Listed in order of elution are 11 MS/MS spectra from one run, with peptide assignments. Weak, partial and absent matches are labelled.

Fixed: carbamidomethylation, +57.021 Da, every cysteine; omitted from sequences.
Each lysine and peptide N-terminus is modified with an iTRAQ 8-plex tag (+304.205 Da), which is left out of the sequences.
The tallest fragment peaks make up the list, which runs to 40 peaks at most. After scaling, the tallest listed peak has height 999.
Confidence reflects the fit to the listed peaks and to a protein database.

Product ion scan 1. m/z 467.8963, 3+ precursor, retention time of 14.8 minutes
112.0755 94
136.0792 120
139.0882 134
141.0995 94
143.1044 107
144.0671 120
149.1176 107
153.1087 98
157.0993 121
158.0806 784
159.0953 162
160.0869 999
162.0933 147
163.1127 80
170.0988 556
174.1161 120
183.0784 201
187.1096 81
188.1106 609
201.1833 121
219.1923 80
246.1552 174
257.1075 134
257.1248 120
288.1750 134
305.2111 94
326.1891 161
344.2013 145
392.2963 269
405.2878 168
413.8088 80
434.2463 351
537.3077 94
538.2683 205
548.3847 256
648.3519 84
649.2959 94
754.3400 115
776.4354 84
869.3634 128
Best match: EVDSEYEAR (prob. 0.90)
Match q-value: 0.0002
Annotated peaks:
246.1552,y_2
305.2111,whole tag
538.2683,y_4
648.3519,b_3
649.2959,y_5-H2O
754.3400,y_6
869.3634,y_7

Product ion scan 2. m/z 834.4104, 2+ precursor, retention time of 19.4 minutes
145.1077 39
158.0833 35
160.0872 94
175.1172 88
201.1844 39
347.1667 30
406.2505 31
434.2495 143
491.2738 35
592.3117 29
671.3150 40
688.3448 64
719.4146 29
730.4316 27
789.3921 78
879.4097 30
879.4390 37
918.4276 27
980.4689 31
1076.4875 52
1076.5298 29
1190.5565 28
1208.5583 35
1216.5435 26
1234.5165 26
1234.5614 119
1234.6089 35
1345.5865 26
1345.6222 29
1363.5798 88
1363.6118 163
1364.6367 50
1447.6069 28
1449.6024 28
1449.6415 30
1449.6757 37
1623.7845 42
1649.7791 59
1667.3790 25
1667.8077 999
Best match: EGTGTETPMIGDR (prob. 0.99)
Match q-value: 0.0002
Annotated peaks:
175.1172,y_1
347.1667,y_3
406.2505,a_1
434.2495,b_1
491.2738,b_2
592.3117,b_3
671.3150,y_6-NH3
688.3448,y_6
789.3921,y_7
879.4390,b_6
918.4276,y_8
980.4689,b_7
1076.4875,y_10
1190.5565,b_9-H2O
1208.5583,b_9
1216.5435,y_12-H2O
1234.5614,y_12
1667.8077,prec

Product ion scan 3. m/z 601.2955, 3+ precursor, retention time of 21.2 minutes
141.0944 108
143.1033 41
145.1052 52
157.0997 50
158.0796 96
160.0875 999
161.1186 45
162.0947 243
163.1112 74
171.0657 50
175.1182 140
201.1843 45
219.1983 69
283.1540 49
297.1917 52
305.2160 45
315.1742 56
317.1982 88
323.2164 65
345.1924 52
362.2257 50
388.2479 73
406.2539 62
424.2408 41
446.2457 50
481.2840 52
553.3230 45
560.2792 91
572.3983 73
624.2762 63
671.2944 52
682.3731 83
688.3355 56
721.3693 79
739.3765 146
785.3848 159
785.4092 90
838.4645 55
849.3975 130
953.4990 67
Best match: TFEGVDPQNTSM[+15.9949]R (prob. 0.99)
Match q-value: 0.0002
Annotated peaks:
175.1182,y_1
406.2539,b_1
553.3230,b_2
560.2792,y_5-CH4SO
624.2762,y_5
682.3731,b_3
688.3355,y_6-CH4SO
721.3693,b_4-H2O
838.4645,b_5
849.3975,y_7
953.4990,b_6

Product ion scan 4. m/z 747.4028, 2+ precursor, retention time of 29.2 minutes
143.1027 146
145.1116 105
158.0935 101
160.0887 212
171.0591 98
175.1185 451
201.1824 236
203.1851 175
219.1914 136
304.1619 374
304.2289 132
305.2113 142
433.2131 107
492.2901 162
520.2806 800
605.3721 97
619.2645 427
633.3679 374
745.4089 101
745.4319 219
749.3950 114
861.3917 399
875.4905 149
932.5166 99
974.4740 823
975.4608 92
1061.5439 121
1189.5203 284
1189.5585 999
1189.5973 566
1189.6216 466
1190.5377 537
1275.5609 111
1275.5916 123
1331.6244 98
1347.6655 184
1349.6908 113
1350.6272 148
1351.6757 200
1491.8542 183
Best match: SLEDQVETLR (prob. 0.60) or MSPRLATEER (prob. 0.15)
Another sequence also explains some of the peaks.
Annotated peaks (first sequence):
158.0935,y_1-NH3
175.1185,y_1
305.2113,whole tag
745.4089,y_6
749.3950,b_4
1189.5973,b_8-NH3

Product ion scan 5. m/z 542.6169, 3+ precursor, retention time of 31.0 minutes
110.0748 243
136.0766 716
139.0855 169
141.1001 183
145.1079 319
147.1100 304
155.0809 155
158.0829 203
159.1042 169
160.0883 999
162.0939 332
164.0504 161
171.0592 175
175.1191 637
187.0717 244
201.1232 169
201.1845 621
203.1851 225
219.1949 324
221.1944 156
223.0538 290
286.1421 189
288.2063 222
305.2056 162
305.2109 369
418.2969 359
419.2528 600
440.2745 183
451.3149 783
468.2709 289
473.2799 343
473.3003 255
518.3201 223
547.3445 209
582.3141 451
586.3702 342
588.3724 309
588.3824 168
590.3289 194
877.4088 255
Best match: NVEDDYIANLR (prob. 0.99)
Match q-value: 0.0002
Annotated peaks:
136.0766,immonium Y
175.1191,y_1
288.2063,y_2
305.2109,whole tag
419.2528,b_1
473.2799,y_4
518.3201,b_2
586.3702,y_5
877.4088,b_5

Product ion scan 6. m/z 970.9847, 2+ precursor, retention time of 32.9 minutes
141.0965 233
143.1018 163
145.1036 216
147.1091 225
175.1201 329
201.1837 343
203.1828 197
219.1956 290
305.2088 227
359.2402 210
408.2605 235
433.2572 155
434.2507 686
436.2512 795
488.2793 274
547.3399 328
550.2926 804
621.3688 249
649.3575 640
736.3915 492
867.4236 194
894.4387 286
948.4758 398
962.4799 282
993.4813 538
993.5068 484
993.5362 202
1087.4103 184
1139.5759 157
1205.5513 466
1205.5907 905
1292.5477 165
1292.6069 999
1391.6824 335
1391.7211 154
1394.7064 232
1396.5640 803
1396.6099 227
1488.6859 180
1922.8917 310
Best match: MNVSPDVNYEELAR (prob. 0.99)
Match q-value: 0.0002
Annotated peaks:
175.1201,y_1
359.2402,y_3
408.2605,a_1
436.2512,b_1
488.2793,y_4
550.2926,b_2
621.3688,a_3
649.3575,b_3
736.3915,b_4
894.4387,y_7
948.4758,b_6
962.4799,prec-NH3++
993.5068,y_8
1205.5907,y_10
1292.6069,y_11
1391.6824,y_12
1488.6859,y_13-NH3

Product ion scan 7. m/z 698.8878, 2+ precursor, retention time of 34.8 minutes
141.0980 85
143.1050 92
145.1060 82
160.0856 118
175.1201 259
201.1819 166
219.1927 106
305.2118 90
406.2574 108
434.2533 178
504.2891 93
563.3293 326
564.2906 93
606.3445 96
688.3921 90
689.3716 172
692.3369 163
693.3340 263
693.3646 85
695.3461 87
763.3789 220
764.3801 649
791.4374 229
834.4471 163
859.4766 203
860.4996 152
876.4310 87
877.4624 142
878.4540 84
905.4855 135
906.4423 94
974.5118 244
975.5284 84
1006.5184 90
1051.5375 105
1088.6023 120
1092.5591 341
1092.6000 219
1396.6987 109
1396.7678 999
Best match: SVDLDAFVAR (prob. 0.90)
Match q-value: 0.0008
Annotated peaks:
175.1201,y_1
305.2118,whole tag
563.3293,y_5
606.3445,b_3
791.4374,y_7
834.4471,b_5
905.4855,b_6
1396.7678,prec

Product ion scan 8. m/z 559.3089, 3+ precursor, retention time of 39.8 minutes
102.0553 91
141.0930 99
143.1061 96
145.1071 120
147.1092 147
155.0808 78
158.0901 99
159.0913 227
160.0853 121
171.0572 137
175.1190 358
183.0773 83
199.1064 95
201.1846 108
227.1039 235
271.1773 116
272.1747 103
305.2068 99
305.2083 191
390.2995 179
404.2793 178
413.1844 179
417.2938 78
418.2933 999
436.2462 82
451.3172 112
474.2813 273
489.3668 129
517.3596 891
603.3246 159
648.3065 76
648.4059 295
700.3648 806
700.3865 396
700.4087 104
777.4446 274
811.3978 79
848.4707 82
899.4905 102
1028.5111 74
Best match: LVMEAQPEWLR (prob. 0.99)
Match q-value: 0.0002
Annotated peaks:
102.0553,immonium E
158.0901,y_1-NH3
159.0913,immonium W
175.1190,y_1
199.1064,internal PE-CO
227.1039,internal PE
271.1773,y_2-NH3
390.2995,a_1
413.1844,internal PEW
418.2933,b_1
474.2813,y_3
489.3668,a_2
517.3596,b_2
603.3246,y_4
648.4059,b_3
700.3865,y_5
777.4446,b_4
811.3978,y_6-NH3
848.4707,b_5
1028.5111,y_8

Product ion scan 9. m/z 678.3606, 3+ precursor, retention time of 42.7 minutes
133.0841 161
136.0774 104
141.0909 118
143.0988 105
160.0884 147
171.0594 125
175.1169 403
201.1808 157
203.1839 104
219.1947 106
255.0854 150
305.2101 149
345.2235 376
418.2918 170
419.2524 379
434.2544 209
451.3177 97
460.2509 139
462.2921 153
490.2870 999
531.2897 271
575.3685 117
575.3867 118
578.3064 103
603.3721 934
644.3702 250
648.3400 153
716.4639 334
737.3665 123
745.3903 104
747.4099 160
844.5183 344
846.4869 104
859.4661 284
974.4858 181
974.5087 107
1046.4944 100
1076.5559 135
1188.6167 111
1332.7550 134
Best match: ELGVGQVDWGDDLGLR (prob. 0.85)
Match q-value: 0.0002
Annotated peaks:
175.1169,y_1
305.2101,whole tag
345.2235,y_3
434.2544,b_1
745.3903,y_7
1046.4944,y_9
Probable co-eluting peptide: NALLQLTDSQIADVAR (3+), giving y_4 460.2509, y_5 531.2897, b_3 603.3721, y_6 644.3702, b_4 716.4639, b_5 844.5183, y_8 859.4661, y_9 974.4858, y_11 1188.6167

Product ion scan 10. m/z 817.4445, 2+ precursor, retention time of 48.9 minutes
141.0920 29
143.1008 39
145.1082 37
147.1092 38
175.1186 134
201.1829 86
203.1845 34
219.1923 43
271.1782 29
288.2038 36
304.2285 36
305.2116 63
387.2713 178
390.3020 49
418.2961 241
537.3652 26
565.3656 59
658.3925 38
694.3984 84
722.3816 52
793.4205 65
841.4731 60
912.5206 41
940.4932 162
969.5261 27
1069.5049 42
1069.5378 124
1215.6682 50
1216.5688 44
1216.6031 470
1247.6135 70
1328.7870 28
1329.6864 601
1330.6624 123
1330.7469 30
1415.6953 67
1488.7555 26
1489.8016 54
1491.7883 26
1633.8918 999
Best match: LFEFAGYDVLR (prob. 0.99)
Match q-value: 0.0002
Annotated peaks:
175.1186,y_1
271.1782,y_2-NH3
288.2038,y_2
305.2116,whole tag
387.2713,y_3
390.3020,a_1
418.2961,b_1
537.3652,a_2
565.3656,b_2
694.3984,b_3
722.3816,y_6
793.4205,y_7
841.4731,b_4
912.5206,b_5
940.4932,y_8
969.5261,b_6
1069.5378,y_9
1216.6031,y_10
1247.6135,b_8
1633.8918,prec

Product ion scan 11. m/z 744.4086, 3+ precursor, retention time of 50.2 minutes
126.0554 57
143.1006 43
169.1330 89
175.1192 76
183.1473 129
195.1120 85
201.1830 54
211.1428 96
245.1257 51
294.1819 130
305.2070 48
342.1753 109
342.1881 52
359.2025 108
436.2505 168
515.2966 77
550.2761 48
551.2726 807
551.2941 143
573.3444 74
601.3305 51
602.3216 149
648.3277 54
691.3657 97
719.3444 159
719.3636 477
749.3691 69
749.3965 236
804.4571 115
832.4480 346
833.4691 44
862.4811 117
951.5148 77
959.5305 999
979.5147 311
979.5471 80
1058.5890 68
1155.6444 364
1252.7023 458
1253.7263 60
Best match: MDPALFPPVPLFSGVPSR (prob. 0.99)
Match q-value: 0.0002
Annotated peaks:
175.1192,y_1
183.1473,internal PL-CO
195.1120,internal PP
211.1428,internal PL
245.1257,y_2-NH3
294.1819,internal PPV
342.1753,y_3-NH3
359.2025,y_3
436.2505,b_1
515.2966,y_5
551.2726,b_2
601.3305,internal PLFSGV
602.3216,y_6
648.3277,b_3
691.3657,a_4
719.3636,b_4
749.3965,y_7
804.4571,a_5
832.4480,b_5
862.4811,y_8
959.5305,y_9
979.5147,b_6
1058.5890,y_10
1155.6444,y_11
1252.7023,y_12

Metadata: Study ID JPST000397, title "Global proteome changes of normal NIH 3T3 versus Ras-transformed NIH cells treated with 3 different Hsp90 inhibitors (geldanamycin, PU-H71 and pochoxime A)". The sample derives from Mus musculus. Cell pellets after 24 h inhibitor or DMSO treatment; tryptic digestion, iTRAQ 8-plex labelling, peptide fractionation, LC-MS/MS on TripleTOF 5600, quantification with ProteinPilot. Sample details: material: cultured fibroblast cells; time: 24 h treatment; medium: DMEM with 10% fetal bovine serum; mixed in run: normal NIH-3T3 and Ras-transformed NIH-3T3 cells treated with vehicle (DMSO), geldanamycin, PU-H71 or pochoxime A. Enzyme used for proteolysis: trypsin. MS/MS acquired on TripleTOF 5600.